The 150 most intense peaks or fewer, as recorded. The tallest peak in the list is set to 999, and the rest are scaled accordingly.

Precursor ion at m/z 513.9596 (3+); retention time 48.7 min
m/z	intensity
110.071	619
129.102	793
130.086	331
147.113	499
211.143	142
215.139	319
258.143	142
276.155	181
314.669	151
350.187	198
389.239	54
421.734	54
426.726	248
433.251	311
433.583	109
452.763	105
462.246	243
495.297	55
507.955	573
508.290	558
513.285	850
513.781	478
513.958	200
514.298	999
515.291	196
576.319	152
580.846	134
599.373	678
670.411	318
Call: ELHKGAPHAPLIEK (50%); else ELHKGAPHAPLLEK (50%)
The I/L forms fit the peaks equally well.
Peak annotations, assuming the first:
| m/z | ion |
|---|---|
| 129.102 | y1-H2O |
| 599.373 | y5 |
| 110.071 | imm H |
| 507.955 | parent-H2O+++ |
| 508.290 | parent-H2O+++ M+1 |
| 147.113 | y1 |
| 130.086 | y1-NH3 |
| 215.139 | a2 |
| 670.411 | y6 |
| 433.251 | y12+++ |
| 426.726 | b8-H2O++ |
| 462.246 | b9-H2O++ |
| 513.958 | parent+++ |
| 276.155 | y2 |
| 576.319 | b11++ |
| 258.143 | y2-H2O |
| 211.143 | internal PL |
| 580.846 | y11++ |
| 433.583 | y12+++ M+1 |
| 452.763 | y8++ |
| 389.239 | y3 |

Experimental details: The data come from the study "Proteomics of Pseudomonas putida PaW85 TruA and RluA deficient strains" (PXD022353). The biological material was derived from Pseudomonas putida KT2440. The sample: strain: PaW85 (KT2440 isogenic); material: whole cells; genotype: wild type; medium: M9 glucose + casamino acids; time: mid-log phase. Protein cleavage by trypsin. MS instrument: LTQ Orbitrap XL.